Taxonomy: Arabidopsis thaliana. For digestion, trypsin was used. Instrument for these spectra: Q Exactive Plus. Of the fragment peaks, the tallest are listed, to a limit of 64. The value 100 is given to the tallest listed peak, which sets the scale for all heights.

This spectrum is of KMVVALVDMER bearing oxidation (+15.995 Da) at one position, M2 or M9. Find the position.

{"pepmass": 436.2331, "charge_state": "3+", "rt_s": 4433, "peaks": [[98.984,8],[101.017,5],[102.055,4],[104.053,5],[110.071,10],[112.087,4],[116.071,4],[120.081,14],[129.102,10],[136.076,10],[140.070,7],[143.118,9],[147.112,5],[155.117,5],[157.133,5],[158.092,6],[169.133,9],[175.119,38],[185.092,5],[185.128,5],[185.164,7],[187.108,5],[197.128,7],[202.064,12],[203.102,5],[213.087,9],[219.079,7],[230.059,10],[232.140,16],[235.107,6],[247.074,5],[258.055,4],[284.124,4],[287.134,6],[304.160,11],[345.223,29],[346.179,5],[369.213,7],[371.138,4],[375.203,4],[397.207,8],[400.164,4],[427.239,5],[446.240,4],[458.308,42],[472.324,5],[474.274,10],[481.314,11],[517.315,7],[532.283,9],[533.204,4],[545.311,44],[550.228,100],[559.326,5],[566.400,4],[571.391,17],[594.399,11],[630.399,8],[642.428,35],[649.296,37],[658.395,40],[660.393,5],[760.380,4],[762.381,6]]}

It is M2, and not M9, that fits b(5) at 545.311, y(4) at 550.228 and b(6) at 658.395. The modification is assigned to M2: KM[+15.9949]VVALVDMER.

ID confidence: 0.99
Assigned peaks: 175.119 is y(1), 304.160 is y(2), 550.228 is y(4), 649.296 is y(5), 762.381 is y(6), 375.203 is b(3), 474.274 is b(4), 545.311 is b(5), 658.395 is b(6), 158.092 is y(1)-NH3, 287.134 is y(2)-NH3, 533.204 is y(4)-NH3, 481.314 is b(5)-CH4SO, 594.399 is b(6)-CH4SO, 517.315 is a(5), 630.399 is a(6), 157.133 is internal AL-CO, 185.128 is internal AL, 219.079 is internal DM-CO, 247.074 is internal DM, 346.179 is internal M[+15.9949]VV, 102.055 is imm. E, 104.053 is imm. M, 112.087 is imm. R-NH3